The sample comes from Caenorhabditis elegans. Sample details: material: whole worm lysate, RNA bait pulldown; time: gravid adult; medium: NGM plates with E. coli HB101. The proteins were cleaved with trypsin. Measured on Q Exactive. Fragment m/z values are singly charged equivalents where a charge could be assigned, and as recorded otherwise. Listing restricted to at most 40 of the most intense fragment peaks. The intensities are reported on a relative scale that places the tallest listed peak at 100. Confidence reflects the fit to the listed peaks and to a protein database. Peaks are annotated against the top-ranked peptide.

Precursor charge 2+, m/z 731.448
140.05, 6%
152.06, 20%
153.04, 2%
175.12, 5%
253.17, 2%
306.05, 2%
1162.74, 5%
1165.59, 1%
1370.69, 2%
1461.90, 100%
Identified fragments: y(1) at 175.12 | y(11) at 1162.74 | p at 1461.90
Plausible peptides:
  AVEIAPRPVAGLLR (confidence 60%)
Precursor neutral mass: 1460.881 Da